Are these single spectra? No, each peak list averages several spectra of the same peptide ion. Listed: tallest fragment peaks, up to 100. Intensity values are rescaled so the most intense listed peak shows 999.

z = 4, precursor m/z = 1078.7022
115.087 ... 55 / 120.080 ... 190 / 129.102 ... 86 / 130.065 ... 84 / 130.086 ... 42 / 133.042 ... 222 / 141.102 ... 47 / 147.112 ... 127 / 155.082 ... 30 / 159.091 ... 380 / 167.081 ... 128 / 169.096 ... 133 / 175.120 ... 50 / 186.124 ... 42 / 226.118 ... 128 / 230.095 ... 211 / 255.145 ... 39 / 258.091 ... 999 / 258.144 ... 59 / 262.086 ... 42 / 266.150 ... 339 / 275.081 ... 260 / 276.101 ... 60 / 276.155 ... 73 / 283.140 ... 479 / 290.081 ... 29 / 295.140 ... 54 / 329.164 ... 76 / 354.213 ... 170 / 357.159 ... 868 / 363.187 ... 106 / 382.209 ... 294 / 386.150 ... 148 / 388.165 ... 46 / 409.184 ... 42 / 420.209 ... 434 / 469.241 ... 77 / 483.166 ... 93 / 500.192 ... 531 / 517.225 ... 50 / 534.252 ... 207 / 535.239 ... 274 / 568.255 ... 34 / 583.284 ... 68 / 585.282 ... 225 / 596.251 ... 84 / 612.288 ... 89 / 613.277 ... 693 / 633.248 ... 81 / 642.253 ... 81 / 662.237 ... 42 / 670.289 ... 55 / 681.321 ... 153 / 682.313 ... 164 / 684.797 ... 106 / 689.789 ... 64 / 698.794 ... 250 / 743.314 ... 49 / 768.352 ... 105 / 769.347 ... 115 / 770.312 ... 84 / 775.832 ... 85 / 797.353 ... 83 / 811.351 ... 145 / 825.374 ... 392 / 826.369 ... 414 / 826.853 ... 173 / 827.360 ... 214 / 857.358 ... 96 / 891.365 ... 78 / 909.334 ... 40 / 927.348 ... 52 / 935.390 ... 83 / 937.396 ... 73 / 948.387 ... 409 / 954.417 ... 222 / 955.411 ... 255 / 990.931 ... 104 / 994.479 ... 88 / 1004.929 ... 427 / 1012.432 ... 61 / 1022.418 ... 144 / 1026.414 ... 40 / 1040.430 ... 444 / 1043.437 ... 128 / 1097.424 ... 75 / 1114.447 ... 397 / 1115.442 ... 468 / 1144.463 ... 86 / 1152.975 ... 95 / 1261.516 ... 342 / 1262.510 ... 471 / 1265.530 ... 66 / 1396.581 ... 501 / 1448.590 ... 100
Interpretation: PC[Carbamidomethyl]VPPSC[Carbamidomethyl]HSC[Carbamidomethyl]TLPGAC[Carbamidomethyl]NIPANVSNC[Carbamidomethyl]NWFC[Carbamidomethyl]EGSFNGSEK - 0.99
Modified residues: carbamidomethylation on C2, carbamidomethylation on C7, carbamidomethylation on C10, carbamidomethylation on C16, carbamidomethylation on C25 and carbamidomethylation on C29; Elemental formula: C179H267N53O60S6; Share of listed intensity explained: 76%; Bonds covered: 22 of 37; Source protein: Keratin, type I cuticular Ha1 (KRT31, Q15323); Residues: 20-57; Species: Homo sapiens; Stretches of unproven order: P1-C2, P4-H8, C10-T11, P13-G14, P19-W27
Assigned peaks: 120.080: Imm-F, 129.102: y1-H2O+, 130.086: y1-NH3+, 133.042: Imm-C(cam), 141.102: PA-CO internal, 147.112: y1+, 155.082: PG internal, 159.091: Imm-W, 169.096: PA internal, 226.118: PGA internal, 230.095: a2+, 258.091: b2+, 258.144: y2-H2O+, 262.086: C[Carbamidomethyl]T internal, 275.081: C[Carbamidomethyl]N internal, 276.155: y2+, 283.140: PAN internal, 290.081: C[Carbamidomethyl]E internal, 329.164: a3+, 357.159: b3+, 363.187: y3+, 382.209: PANV internal, 386.150: PGAC[Carbamidomethyl] internal, 388.165: C[Carbamidomethyl]NI internal, 420.209: y4+, 469.241: PANVS internal, 500.192: PGAC[Carbamidomethyl]N internal, 517.225: y5-NH3+, 534.252: y5+, 583.284: PANVSN internal, 613.277: PGAC[Carbamidomethyl]NI internal, 633.248: b11-H2O++, 642.253: b11++, 681.321: y6+, 689.789: b12-H2O++, 698.794: b12++, 768.352: y7+, 775.832: b14++, 811.351: b15++, 825.374: y8+, 826.369: y8+ M+1, 827.360: y8+ M+2, 891.365: b16++, 935.390: b8+, 937.396: y9-NH3+, 948.387: b17++, 954.417: y9+, 955.411: y9+ M+1, 1004.929: b18++, 1022.418: b9+, 1097.424: y10-NH3+, 1114.447: y10+, 1115.442: y10+ M+1, 1261.516: y11+, 1262.510: y11+ M+1, 1396.581: b12+

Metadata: The sample derives from Homo sapiens. Precursors were fragmented using HCD.